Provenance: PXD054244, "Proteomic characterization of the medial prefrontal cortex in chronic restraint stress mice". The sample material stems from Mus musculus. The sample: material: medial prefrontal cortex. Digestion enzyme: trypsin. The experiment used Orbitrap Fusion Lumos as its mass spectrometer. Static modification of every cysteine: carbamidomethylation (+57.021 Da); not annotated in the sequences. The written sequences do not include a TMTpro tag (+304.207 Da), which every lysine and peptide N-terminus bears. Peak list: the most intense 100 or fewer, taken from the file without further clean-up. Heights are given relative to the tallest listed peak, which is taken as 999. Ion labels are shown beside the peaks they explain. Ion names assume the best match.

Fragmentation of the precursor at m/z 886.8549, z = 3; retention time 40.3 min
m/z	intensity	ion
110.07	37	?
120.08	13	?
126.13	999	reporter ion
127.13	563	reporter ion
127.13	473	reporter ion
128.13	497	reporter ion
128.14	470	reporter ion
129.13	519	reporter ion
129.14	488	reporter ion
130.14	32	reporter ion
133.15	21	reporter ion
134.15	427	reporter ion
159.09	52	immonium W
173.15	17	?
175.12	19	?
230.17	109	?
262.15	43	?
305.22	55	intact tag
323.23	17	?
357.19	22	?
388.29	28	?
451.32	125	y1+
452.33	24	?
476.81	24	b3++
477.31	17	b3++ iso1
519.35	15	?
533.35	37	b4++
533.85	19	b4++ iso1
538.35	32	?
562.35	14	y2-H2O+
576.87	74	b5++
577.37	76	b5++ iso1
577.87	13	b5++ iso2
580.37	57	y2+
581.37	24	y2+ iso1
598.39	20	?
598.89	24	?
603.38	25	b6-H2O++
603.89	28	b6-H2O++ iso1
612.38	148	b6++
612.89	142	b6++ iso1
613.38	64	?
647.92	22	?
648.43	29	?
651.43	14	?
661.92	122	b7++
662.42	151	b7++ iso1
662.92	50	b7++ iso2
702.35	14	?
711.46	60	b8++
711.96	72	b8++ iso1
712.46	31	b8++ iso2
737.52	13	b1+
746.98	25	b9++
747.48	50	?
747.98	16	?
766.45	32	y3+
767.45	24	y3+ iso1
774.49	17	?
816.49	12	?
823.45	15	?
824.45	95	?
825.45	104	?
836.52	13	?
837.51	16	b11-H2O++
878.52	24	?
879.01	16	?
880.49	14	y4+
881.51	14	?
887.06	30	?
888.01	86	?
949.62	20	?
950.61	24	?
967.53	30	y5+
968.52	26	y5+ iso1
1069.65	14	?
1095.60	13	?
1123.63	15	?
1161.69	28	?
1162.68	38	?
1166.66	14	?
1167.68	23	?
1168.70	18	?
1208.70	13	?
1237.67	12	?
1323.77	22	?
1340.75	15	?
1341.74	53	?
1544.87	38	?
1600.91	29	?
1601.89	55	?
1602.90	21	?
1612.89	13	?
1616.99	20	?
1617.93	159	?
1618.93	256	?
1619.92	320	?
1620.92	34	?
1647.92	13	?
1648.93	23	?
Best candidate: KTNLSAVVAAQSNWEK, probability 0.99
Calculated monoisotopic mass: 2657.5322 Da
Error: +4.0 ppm
Cleavages seen: 13 of 15
Organism: Mus musculus
Residues the ladder does not order: T2-N3, A10-Q11